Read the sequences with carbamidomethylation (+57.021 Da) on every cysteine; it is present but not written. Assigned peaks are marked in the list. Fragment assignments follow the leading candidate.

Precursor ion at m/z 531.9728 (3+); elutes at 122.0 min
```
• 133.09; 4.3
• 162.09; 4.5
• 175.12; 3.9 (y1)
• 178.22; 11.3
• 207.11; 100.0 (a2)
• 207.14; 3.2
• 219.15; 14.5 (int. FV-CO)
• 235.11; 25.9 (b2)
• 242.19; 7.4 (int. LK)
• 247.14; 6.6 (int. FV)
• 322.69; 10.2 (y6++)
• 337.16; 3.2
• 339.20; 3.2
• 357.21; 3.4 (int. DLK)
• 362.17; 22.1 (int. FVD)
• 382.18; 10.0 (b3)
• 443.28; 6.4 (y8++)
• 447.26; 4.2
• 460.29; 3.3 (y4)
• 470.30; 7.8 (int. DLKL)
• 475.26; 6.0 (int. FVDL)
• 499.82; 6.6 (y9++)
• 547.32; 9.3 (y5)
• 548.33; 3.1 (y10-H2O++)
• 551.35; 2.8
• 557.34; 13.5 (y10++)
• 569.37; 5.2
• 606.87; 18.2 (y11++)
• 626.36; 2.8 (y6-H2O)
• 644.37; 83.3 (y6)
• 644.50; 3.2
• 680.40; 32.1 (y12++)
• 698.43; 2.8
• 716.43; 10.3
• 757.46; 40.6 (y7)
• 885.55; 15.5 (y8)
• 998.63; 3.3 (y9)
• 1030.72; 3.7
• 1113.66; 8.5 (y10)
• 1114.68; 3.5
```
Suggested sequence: SFFVDLKLPSSVVR [firm]
Modified residues: none | Molecular formula: C75H120N18O20 | Matched intensity: 88% | Bonds covered: 10 of 13 | Order taken from the database: S1-F2, S11-V13

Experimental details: The sample analysed here came from Macaca mulatta. Conditions of this sample: material: depleted plasma; health: cortical injury of primary motor cortex; time: 14 days after injury (before second infusion). Proteins were digested with trypsin. Instrument: Orbitrap Fusion Lumos, HCD.